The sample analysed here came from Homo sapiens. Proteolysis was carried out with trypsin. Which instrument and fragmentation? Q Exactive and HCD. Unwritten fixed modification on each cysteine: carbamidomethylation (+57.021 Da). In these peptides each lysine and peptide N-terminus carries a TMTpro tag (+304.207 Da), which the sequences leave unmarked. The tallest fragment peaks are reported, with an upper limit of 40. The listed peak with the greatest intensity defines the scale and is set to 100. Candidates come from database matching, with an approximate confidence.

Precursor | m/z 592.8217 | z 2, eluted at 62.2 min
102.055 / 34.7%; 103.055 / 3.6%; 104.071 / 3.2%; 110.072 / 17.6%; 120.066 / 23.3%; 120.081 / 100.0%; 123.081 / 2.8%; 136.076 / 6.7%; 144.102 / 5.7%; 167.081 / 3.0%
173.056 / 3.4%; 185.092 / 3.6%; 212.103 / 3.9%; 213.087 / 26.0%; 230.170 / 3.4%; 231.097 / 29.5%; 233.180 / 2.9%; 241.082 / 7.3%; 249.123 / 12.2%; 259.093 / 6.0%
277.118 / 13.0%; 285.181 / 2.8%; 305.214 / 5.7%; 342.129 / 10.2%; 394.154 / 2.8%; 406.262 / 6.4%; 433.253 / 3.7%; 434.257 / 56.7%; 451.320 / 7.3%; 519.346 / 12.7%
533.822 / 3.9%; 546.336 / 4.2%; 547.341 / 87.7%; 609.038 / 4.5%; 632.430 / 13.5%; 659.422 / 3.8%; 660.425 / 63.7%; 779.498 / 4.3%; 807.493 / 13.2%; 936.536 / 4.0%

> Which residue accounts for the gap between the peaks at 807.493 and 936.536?
The match is glutamate (E): gap 129.043, residue mass 129.043.

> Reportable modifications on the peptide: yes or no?
No, nothing to report.

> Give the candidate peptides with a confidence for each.
#1 ELIFEET: 98%

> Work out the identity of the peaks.
102.055 is y1-H2O | 120.066 is y1 | 120.081 is imm. F | 231.097 is y2-H2O | 241.082 is internal EE-H2O | 249.123 is internal FE-CO | 259.093 is internal EE | 277.118 is internal FE | 305.214 is tag ion | 406.262 is a1 | 434.257 is b1 | 519.346 is a2 | 547.341 is b2 | 632.430 is a3 | 660.425 is b3 | 779.498 is a4 | 807.493 is b4 | 936.536 is b5

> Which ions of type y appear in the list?
y1.

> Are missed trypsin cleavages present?
No missed cleavages.

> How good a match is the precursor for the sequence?
The calculated value is m/z 592.8221, and the resulting error is -0.7 ppm.

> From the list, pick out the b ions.
b1, b2, b3, b4 and b5.